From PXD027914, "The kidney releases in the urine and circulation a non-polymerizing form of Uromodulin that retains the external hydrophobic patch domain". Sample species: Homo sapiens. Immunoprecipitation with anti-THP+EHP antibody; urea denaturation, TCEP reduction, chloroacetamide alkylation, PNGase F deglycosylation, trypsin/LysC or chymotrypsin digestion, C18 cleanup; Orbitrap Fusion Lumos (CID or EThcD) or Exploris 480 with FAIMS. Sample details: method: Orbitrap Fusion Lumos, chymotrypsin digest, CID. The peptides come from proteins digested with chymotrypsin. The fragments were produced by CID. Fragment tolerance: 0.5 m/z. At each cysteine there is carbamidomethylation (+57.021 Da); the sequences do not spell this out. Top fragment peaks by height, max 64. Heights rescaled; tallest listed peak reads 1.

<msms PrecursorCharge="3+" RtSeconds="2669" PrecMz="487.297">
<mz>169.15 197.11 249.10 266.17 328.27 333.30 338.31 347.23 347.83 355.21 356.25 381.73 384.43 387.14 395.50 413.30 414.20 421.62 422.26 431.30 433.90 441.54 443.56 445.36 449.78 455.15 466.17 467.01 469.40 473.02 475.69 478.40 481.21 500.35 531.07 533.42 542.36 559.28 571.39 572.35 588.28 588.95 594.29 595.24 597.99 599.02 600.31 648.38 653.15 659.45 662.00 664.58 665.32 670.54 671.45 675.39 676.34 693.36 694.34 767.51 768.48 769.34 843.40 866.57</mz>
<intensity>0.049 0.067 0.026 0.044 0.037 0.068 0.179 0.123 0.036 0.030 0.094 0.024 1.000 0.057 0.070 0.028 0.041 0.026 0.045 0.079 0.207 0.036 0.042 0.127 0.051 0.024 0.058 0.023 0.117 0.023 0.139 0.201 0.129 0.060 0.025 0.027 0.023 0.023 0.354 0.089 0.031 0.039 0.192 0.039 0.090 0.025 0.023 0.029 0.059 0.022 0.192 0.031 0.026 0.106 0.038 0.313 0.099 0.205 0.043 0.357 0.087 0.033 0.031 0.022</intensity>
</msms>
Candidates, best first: {"HQEAKVPVAIRVL": "99%"}
Modified residues: none
Elemental formula: C66H114N20O17
Monoisotopic mass: 1458.8671 Da
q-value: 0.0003
Protein: Cadherin-11 (CDH11, P55287)
Residues: 467-479
Termini: one end was not made by the enzyme
Order not shown by the fragments: I10-L13
Peak identities: 500.35 (y4+); 571.39 (y5+ +A); 670.54 (y6+ +V); 767.51 (y7+ +P); 384.43 (y7++); 866.57 (y8+ +V); 433.90 (y8++); 533.42 (y10++ +AK); 356.25 (y10+++); 597.99 (y11++ +E); 662.00 (y12++ +Q); 266.17 (b2+ +HQ); 466.17 (b4+ +EA); 594.29 (b5+ +K); 693.36 (b6+ +V); 347.23 (b6++); 445.36 (b8++ +PV); 249.10 (b2-NH3+); 675.39 (b6-H2O+); 338.31 (b6-H2O++); 467.01 (b4+ M+1); 572.35 (y5+ M+1); 595.24 (b5+ M+1); 671.45 (y6+ M+1); 676.34 (b6-H2O+ M+1); 694.34 (b6+ M+1); 768.48 (y7+ M+1)